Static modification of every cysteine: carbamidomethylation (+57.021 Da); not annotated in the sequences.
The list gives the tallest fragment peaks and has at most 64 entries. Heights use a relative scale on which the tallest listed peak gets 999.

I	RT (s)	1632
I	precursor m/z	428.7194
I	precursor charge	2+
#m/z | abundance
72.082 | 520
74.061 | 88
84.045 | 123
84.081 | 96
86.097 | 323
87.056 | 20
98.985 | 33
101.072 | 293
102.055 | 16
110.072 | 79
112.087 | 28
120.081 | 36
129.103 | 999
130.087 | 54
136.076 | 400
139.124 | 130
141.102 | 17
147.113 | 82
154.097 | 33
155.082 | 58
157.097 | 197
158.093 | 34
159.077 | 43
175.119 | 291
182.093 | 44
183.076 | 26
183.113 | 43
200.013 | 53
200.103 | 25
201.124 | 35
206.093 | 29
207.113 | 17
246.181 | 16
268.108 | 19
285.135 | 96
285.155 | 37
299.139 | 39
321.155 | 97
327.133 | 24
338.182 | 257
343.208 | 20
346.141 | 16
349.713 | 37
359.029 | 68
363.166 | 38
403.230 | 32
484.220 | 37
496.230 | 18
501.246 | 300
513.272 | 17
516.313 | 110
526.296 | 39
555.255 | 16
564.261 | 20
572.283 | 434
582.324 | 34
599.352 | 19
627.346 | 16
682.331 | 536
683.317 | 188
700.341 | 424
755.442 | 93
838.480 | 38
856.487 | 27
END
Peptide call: GVQAYYR
Reliability: 0.99
Mods: none; Calculated mass: 855.4239 Da; Bond coverage: 5 of 6; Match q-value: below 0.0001; Order taken from the database: G1-V2
Explained peaks: [(129.103, "a2"), (72.082, "imm. V"), (572.283, "y4"), (700.341, "y5"), (136.076, "imm. Y"), (501.246, "y3"), (101.072, "imm. Q"), (175.119, "y1"), (338.182, "y2"), (157.097, "b2"), (683.317, "y5-NH3"), (84.045, "imm. Q-NH3"), (321.155, "y2-NH3"), (299.139, "internal YY-CO"), (363.166, "internal QAY"), (285.155, "b3"), (484.220, "y3-NH3"), (158.093, "y1-NH3"), (112.087, "imm. R-NH3"), (200.103, "internal QA"), (327.133, "internal YY"), (555.255, "y4-NH3")]

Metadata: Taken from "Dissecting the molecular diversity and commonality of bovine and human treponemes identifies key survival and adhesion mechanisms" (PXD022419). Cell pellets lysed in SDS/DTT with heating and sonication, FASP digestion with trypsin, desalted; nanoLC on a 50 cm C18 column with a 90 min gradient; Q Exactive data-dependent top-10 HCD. Protein cleavage by trypsin. The experiment used Q Exactive as its mass spectrometer.